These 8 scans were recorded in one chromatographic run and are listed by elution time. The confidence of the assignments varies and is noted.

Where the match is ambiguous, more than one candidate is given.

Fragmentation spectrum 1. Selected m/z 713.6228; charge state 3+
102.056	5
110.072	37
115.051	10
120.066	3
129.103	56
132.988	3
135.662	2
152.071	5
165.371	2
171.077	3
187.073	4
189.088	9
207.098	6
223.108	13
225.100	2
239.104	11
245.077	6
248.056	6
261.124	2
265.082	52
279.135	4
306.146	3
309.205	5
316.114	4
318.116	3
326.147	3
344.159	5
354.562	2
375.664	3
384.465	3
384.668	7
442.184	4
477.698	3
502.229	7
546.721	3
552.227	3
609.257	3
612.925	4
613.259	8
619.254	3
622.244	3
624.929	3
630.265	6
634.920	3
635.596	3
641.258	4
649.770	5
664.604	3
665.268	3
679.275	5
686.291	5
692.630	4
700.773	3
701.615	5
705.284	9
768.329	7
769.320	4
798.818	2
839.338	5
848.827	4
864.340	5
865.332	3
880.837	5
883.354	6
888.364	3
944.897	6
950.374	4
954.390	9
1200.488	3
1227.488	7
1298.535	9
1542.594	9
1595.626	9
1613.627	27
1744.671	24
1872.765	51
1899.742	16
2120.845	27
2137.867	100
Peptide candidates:
- SYKM(ox)ADEAGSEADHEGTHST: firm, 99%
Molecular formula: C85H127N25O38S | Calculated mass: 2137.8495 Da | Error: -1.3 ppm | Matched intensity: 32% | Bonds covered: 14 of 19 | From protein: Fibrinogen alpha chain (FGA, P02671) | Taxon: Homo sapiens
Annotation:
y1 120.066
y2 207.098
y3 344.159
y4++ 223.108
y5 502.229
y7 768.329
y7++ 384.668
y8 883.354
y8++ 442.184
y9 954.390
y9++ 477.698
y12 1227.488
y13 1298.535
y13++ 649.770
y15 1542.594
y16 1613.627
y17++ 880.837
y18++ 944.897
y18+++ 630.265
y1-H2O 102.056
y2-H2O 189.088
y3-H2O 326.147
y6-H2O 613.259
y7-H2O++ 375.664
y8-H2O 865.332
y14-H2O++ 705.284
y16-H2O 1595.626
ADE internal 316.114
H immonium 110.072

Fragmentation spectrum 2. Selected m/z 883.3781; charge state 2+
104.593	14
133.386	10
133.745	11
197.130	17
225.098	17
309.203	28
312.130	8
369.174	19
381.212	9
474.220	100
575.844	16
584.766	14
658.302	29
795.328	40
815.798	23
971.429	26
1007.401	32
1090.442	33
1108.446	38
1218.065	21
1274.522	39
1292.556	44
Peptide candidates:
- SHSPSSPDPDTPSPVGDS: good, 90%
Molecular formula: C72H108N20O32 | Calculated mass: 1764.7439 Da | Error: -1.2 ppm | Matched intensity: 77% | Bonds covered: 6 of 17 | From protein: Stromal interaction molecule 1 (STIM1, Q13586) | Taxon: Homo sapiens
Annotation:
y5 474.220
y7 658.302
y10 971.429
b2 225.098
b3 312.130
b8 795.328
b10 1007.401
b11 1108.446
b13 1292.556
b11-H2O 1090.442
b13-H2O 1274.522
PV internal 197.130
PSSP internal 369.174
PSPV internal 381.212

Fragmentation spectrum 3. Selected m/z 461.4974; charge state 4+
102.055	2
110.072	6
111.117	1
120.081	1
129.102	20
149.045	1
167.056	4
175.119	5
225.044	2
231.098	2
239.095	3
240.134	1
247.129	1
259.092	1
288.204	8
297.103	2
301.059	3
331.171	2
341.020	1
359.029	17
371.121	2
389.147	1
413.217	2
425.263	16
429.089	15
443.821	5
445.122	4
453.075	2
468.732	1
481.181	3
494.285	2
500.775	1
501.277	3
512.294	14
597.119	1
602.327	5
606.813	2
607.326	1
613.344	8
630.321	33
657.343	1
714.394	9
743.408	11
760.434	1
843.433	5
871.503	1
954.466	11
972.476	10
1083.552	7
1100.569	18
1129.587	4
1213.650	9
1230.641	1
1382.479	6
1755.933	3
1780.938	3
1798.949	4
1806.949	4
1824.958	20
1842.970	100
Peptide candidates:
- LSLELASGSGQGLSPDRR: speculative, 35%
- KSNERKGGRSRSHTRS: speculative, 20%
The fragments do not clearly separate these candidates.
Annotation for the first candidate:
y1 175.119
y5 630.321
y6 743.408
y11 1129.587
b7 714.394
b12 1100.569
b13 1213.650
b12-NH3 1083.552
parent 1842.970
E immonium 102.055

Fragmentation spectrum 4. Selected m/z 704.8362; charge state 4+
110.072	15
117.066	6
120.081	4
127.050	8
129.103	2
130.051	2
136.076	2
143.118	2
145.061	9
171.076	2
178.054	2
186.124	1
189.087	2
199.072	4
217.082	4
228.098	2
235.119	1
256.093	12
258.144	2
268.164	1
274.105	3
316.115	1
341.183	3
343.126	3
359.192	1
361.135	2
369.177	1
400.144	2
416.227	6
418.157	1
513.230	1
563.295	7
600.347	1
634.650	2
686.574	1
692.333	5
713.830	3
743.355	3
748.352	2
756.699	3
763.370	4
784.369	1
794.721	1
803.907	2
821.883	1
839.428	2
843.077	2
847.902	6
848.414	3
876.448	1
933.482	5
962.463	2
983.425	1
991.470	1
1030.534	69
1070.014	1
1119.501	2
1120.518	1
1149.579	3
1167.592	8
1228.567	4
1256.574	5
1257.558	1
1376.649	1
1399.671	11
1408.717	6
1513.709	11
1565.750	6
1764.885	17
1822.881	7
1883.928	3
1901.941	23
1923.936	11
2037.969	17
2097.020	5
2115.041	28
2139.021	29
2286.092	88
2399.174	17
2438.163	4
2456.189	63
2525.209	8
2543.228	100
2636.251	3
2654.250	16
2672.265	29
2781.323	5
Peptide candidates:
- GSESAVFHGFFSM(ox)PEMRC(cam)QKLELL: speculative, 35%
- GSESAVFHGFFSMPEM(ox)RC(cam)QKLELL: speculative, 25%
Same sequence; the site is what is uncertain.
Annotation for the first candidate:
y17 2139.021
y17++ 1070.014
y18 2286.092
y20 2456.189
y21 2543.228
y21+++ 848.414
y22 2672.265
b2 145.061
b3 274.105
b4 361.135
y21-H2O 2525.209
y22-H2O 2654.250
b2-H2O 127.050
b3-H2O 256.093
b4-H2O 343.126
b6-H2O 513.230
a2 117.066
SE-CO internal 189.087
SE-H2O internal 199.072
SE internal 217.082
SAV internal 258.144
H immonium 110.072
F immonium 120.081

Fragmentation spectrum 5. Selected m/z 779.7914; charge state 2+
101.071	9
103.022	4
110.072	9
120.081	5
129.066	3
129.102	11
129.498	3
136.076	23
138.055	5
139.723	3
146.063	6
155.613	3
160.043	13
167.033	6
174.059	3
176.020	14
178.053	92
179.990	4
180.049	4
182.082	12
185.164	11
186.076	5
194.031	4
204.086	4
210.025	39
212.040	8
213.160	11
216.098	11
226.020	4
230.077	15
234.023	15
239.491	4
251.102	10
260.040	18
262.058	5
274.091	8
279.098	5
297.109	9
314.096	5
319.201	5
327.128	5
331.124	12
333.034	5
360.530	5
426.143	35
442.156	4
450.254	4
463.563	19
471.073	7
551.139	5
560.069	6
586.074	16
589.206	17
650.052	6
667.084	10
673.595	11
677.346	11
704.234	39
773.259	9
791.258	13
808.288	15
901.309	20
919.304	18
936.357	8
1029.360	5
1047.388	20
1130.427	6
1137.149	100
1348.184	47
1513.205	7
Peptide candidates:
- (ac)-MDHYDSQQTNDY: firm, 99%
Molecular formula: C64H87N17O27S | Calculated mass: 1557.5678 Da | Error: +0.3 ppm | Matched intensity: 28% | Bonds covered: 8 of 11 | From protein: Alpha-actinin-1 (ACTN1, P12814) | Taxon: Homo sapiens
Annotation:
y1 182.082
y2 297.109
b1 174.059
b3 426.143
b4 589.206
b5 704.234
b6 791.258
b8 1047.388
y2-H2O 279.098
b6-H2O 773.259
b7-H2O 901.309
b8-H2O 1029.360
b9-H2O 1130.427
a1 146.063
DSQ internal 331.124
Q immonium 101.071
H immonium 110.072
Y immonium 136.076

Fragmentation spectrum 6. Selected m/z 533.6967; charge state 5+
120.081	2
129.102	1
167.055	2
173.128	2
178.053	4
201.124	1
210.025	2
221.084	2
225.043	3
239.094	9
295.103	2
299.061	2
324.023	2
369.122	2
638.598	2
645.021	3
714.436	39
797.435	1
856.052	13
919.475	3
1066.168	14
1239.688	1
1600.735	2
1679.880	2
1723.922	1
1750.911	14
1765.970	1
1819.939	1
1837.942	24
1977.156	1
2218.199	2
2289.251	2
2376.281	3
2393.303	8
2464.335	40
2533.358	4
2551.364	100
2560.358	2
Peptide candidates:
- ISASAEELRQRLAPLAEDVRGNLR: good, 90%
Molecular formula: C112H194N38O37 | Calculated mass: 2663.4467 Da | Error: +0.2 ppm | Matched intensity: 63% | Bonds covered: 6 of 23 | From protein: Apolipoprotein A-IV (APOA4, P06727) | Taxon: Homo sapiens
Annotation:
y6 714.436
y11 1239.688
y17 1977.156
y21 2393.303
y22 2464.335
y23 2551.364
b2 201.124
y19-NH3 2218.199
y20-NH3 2289.251
y21-NH3 2376.281
y23-H2O 2533.358
a2 173.128

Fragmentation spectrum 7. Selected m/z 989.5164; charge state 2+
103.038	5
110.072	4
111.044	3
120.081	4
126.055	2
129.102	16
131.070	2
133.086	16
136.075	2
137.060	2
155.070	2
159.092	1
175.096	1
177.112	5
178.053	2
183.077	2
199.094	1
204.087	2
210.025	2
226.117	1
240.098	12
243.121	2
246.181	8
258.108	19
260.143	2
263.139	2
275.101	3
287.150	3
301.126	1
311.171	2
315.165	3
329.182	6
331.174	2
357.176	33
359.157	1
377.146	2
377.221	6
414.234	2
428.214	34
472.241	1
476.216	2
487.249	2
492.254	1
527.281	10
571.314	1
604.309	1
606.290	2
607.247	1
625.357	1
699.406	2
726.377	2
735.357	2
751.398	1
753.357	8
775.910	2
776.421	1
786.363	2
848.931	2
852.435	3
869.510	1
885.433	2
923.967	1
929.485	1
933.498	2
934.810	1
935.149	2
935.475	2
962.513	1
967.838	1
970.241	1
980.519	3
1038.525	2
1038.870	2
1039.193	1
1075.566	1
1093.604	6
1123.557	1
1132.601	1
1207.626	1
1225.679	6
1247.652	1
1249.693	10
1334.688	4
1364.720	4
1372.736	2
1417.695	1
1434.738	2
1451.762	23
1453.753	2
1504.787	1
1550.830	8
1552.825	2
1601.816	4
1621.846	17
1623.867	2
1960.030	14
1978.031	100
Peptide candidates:
- (ac)-ASGVAVSDGVIKVFNDMKV: firm, 99%
Molecular formula: C87H144N22O28S | Calculated mass: 1977.0241 Da | Error: -3.0 ppm | Matched intensity: 70% | Bonds covered: 15 of 18 | From protein: Cofilin-1 (CFL1, P23528) | Taxon: Homo sapiens
Annotation:
y2 246.181
y3 377.221
y4 492.254
y5 606.290
y6 753.357
y7 852.435
y8 980.519
y9 1093.604
y11 1249.693
y11++ 625.357
y12 1364.720
y13 1451.762
y13++ 726.377
y14 1550.830
y14++ 775.910
y15 1621.846
b3 258.108
b4 357.176
b5 428.214
b6 527.281
b9 786.363
b10 885.433
b13 1225.679
b14 1372.736
b16 1601.816
y6-H2O 735.357
y8-H2O 962.513
y13-NH3 1434.738
b2-H2O 183.077
b3-H2O 240.098
a4 329.182
parent 1978.031
MK internal 260.143
SGVA internal 315.165
VSDG internal 359.157
FND internal 377.146
VFND internal 476.216
F immonium 120.081

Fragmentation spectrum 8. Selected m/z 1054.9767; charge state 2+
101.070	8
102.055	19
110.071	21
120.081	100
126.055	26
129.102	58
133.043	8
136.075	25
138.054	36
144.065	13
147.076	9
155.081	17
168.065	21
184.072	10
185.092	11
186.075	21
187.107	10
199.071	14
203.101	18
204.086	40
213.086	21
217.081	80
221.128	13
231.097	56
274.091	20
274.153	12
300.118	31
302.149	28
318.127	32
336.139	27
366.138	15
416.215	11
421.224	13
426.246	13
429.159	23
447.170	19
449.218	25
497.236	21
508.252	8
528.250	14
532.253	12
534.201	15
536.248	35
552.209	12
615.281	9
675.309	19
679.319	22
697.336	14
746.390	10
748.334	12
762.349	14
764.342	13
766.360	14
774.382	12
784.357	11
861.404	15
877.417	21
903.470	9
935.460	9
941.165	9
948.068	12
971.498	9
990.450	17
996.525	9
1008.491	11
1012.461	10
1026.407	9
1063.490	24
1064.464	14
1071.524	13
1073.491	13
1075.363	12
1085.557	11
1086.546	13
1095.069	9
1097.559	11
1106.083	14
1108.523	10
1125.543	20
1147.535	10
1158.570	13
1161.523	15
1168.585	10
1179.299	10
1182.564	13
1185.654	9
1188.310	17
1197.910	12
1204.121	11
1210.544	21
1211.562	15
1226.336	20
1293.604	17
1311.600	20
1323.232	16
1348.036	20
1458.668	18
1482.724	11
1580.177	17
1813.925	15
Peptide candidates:
- TFPGFFSPMLGEFVSETES: firm, 99%
Molecular formula: C98H137N19O31S | Calculated mass: 2107.9449 Da | Error: -2.8 ppm | Matched intensity: 34% | Bonds covered: 9 of 18 | From protein: Fibrinogen alpha chain (FGA, P02671) | Taxon: Homo sapiens
Annotation:
y3 336.139
y5 552.209
b6 697.336
b7 784.357
b9 1012.461
b10 1125.543
b11 1182.564
b12 1311.600
b13 1458.668
y2-H2O 217.081
y3-H2O 318.127
y4-H2O 447.170
y5-H2O 534.201
y11-H2O 1210.544
b5-H2O 532.253
b6-H2O 679.319
b7-H2O 766.360
b12-H2O 1293.604
a2 221.128
FPG internal 302.149
FPGF internal 449.218
PMLGE internal 528.250
PGFFS internal 536.248
E immonium 102.055
F immonium 120.081

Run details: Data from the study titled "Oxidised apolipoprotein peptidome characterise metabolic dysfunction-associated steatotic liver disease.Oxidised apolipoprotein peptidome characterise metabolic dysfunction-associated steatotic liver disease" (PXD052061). organism=Homo sapiens. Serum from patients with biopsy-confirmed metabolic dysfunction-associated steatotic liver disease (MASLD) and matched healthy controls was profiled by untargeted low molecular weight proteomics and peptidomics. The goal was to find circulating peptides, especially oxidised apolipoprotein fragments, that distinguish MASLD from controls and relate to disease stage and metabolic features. Experimental condition: material: serum. These are peptides measured without any protease digest. The measurements were made on Q Exactive.